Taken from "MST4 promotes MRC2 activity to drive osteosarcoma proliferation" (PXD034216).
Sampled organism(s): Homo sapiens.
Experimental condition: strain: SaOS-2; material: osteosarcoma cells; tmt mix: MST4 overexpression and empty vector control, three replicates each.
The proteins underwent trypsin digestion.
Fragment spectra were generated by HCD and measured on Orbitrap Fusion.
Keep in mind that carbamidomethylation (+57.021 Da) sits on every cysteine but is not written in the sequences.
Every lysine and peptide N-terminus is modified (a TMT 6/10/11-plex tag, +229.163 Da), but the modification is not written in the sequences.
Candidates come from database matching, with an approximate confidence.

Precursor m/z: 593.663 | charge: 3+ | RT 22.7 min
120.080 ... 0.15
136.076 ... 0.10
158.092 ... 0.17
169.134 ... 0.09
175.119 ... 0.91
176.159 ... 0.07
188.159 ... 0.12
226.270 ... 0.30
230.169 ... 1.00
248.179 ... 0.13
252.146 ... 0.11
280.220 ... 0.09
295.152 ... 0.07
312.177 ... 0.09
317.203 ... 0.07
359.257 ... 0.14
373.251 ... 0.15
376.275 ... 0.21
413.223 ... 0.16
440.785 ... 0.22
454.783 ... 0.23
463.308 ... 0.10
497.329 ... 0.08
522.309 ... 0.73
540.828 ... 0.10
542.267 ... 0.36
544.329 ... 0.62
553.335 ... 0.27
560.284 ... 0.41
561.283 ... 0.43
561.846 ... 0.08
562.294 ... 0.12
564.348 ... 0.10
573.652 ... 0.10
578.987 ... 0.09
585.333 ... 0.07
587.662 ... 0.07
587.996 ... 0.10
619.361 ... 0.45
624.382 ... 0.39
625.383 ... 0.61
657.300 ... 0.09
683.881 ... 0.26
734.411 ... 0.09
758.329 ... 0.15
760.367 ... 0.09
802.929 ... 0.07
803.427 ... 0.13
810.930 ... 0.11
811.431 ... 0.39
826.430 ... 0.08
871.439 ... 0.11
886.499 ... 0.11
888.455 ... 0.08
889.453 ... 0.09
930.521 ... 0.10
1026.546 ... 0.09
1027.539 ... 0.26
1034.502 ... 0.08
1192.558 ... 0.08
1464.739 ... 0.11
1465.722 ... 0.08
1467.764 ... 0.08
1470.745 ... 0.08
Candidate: KGTYLTDETHR
Probability correct: 99%
Calculated monoisotopic mass: 1777.9728 Da; Share of listed intensity explained: 42%; Backbone bonds with an ion: 9 of 10; Species: Homo sapiens; Residues the ladder does not order: G2-T3
Identified fragments: 136.076 Y immonium, 158.092 y1-NH3, 175.119 y1, 230.169 tag ion, 295.152 y2-NH3, 312.177 y2, 373.251 b3++, 413.223 y3, 454.783 b4++, 542.267 y4, 553.335 b6-NH3++, 561.846 b6++, 587.662 precursor-H2O+++, 587.996 precursor-NH3+++, 619.361 b7++, 657.300 y5, 683.881 b8++, 734.411 b9++, 758.329 y6, 802.929 b10++, 803.427 b10++ 13C, 871.439 y7, 1034.502 y8, 1192.558 y10